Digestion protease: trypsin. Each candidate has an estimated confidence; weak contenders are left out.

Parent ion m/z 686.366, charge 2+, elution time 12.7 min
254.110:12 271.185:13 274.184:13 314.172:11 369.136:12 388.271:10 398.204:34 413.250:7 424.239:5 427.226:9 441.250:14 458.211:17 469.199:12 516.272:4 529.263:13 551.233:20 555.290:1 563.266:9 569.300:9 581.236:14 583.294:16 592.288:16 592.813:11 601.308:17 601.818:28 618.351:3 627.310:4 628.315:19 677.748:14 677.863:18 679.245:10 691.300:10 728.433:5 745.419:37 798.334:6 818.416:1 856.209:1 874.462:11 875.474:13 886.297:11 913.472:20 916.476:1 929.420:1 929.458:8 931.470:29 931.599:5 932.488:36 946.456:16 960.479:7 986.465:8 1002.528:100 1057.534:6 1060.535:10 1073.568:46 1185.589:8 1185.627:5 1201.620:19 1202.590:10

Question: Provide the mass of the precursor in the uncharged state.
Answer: It comes to 1370.717 Da, via (m/z − 1.00728) × 2.

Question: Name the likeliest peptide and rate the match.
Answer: AVQAAGEQETLVR
Certainty: 0.99

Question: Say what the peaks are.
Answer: 274.184 is y2, 413.250 is a5, 441.250 is b5, 601.308 is y11++, 627.310 is b7, 677.863 is prec-NH3++, 745.419 is y6, 874.462 is y7, 913.472 is y8-H2O, 931.470 is y8, 1002.528 is y9, 1073.568 is y10, 1201.620 is y11

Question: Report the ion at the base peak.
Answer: Ion y9 is the peak at m/z 1002.528: the last 9 residues (AGEQETLVR), charge 1+.